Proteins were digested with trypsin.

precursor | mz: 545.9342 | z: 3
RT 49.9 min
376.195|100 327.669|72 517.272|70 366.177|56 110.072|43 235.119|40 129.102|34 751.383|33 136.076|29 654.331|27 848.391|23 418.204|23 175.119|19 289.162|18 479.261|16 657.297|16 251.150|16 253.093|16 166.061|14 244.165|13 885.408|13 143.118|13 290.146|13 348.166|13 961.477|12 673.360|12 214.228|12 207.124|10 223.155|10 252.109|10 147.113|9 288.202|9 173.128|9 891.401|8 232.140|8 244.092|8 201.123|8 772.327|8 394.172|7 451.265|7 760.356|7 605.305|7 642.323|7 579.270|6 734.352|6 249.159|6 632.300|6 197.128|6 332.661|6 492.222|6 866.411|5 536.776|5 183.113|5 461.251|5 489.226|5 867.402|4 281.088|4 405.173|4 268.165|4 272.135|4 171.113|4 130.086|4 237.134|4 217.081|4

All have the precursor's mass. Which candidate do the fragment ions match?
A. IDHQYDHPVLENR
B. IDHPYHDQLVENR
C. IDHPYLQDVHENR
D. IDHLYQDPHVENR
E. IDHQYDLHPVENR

D = IDHLYQDPHVENR. Matched b and y ion counts: 6 for A, 5 for B, 6 for C, 14 for D and 10 for E.

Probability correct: 99%
Fragment annotation:
imm H 110.07
imm Y 136.08
y1+ 175.12
a2+ 201.12
PH-CO internal 207.12
HL-CO internal 223.16
PH internal 235.12
HV internal 237.13
QD internal 244.09
HL internal 251.15
DH internal 253.09
y2-NH3+ 272.14
y2+ 289.16
y5++ 327.67
b3-H2O+ 348.17
b3+ 366.18
y6++ 376.20
y3+ 418.20
a4+ 451.27
b4-H2O+ 461.25
b4+ 479.26
y8-NH3++ 489.23
y4+ 517.27
y9++ 579.27
b5+ 642.32
y5+ 654.33
y6-NH3+ 734.35
y6+ 751.38
y7+ 866.41
b7-H2O+ 867.40
b7+ 885.41